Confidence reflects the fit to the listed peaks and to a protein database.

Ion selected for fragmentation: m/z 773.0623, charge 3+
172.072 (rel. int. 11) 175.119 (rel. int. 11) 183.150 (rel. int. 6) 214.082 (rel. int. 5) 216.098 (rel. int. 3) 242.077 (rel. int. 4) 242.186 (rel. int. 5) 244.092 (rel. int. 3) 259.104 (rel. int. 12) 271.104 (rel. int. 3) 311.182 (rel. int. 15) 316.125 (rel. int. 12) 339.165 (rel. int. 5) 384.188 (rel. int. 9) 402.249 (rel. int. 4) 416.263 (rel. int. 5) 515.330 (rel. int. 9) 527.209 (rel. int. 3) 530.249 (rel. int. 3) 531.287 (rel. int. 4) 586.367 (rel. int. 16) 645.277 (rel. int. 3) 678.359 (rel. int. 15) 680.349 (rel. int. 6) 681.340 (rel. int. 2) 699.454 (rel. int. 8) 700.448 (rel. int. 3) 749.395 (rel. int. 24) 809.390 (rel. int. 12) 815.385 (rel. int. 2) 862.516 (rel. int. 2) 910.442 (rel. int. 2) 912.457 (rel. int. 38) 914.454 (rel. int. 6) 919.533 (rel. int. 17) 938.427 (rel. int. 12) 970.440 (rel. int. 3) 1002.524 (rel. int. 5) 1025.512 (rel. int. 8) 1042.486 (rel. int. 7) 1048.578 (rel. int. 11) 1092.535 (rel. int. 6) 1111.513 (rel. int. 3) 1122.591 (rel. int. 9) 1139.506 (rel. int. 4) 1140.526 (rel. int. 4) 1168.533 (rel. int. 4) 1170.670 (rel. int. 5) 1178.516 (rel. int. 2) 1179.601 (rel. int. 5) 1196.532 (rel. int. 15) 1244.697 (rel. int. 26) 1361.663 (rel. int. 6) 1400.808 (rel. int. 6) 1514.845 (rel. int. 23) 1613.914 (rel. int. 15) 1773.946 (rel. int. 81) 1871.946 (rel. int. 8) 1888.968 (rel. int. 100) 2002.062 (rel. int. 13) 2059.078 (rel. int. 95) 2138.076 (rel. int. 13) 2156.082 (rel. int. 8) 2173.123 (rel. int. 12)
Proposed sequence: (+57.02)-SNGLDC(+57.02)VNRPVEGYLAVAAVR
ID confidence: 85%
Modified residues: carbamidomethylation on the N-terminus and carbamidomethylation on C6; Monoisotopic mass: 2316.1645 Da; Bonds covered: 17 of 20; Species: Mus musculus
Peak identities: 172.072 internal-NG | 175.119 y1 | 242.077 b2-NH3 | 259.104 b2 | 316.125 b3 | 416.263 y4 | 515.330 y5 | 527.209 b5-NH3 | 530.249 internal-C(+57.02)VNR | 586.367 y6 | 699.454 y7 | 862.516 y8 | 919.533 y9 | 1048.578 y10 | 1244.697 y12 | 1400.808 y13 | 1514.845 y14 | 1613.914 y15 | 1773.946 y16 | 1871.946 y17-NH3 | 1888.968 y17 | 2002.062 y18 | 2059.078 y19 | 2156.082 y20-NH3 | 2173.123 y20

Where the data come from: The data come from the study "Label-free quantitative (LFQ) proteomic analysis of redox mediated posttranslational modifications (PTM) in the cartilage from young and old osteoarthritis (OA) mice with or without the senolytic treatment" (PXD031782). organism=Mus musculus. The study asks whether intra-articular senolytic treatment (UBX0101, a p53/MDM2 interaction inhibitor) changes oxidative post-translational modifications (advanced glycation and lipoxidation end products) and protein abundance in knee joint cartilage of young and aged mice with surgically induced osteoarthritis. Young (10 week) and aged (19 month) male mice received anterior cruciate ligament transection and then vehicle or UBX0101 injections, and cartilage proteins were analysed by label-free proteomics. Sample conditions: strain: C57BL/6; material: knee joint cartilage; health: osteoarthritis (anterior cruciate ligament transection). Peptides were generated by digestion with trypsin. Spectra from Q Exactive HF.